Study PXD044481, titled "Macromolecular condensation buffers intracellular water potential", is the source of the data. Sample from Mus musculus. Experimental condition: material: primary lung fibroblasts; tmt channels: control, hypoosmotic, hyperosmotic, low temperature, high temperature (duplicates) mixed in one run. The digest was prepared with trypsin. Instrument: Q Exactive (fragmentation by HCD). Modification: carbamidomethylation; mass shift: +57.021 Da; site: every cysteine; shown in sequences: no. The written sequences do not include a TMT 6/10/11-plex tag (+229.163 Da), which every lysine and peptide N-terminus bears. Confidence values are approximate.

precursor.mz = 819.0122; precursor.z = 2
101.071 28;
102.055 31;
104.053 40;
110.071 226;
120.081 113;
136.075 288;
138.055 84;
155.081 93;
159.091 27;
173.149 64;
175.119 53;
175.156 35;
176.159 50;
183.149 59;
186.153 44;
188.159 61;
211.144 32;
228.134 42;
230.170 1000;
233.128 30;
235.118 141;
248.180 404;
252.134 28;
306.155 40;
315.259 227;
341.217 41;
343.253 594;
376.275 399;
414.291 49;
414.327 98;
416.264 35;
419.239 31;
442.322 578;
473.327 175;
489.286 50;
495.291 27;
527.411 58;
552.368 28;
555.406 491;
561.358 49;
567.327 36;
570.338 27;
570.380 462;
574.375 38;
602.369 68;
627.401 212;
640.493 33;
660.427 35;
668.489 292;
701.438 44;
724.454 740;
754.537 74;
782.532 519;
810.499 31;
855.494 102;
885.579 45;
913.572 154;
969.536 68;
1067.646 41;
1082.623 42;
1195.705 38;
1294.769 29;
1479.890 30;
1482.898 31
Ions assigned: 230.17 intact tag | 724.45 y5 | 343.25 b1 | 442.32 b2 | 782.53 b5 | 555.41 b3 | 570.38 y3 | 376.28 y1 | 668.49 b4 | 315.26 a1 | 627.40 y4 | 473.33 y2 | 913.57 b6 | 855.49 y6 | 414.33 a2 | 155.08 int. PG | 754.54 a5 | 969.54 y7 | 527.41 a3 | 885.58 a6 | 1082.62 y8 | 228.13 int. LN | 1067.65 b8 | 341.22 int. LLN | 104.05 imm. M | 1195.71 y9 | 640.49 a4 | 810.50 prec-NH3++ | 1294.77 y10 | 552.37 y3-H2O | 252.13 int. PGP
Top candidate: LVLLNMPGPPK (high)
Modifications: only the fixed ones
Matched intensity: 74%
Precursor neutral mass: 1636.010 Da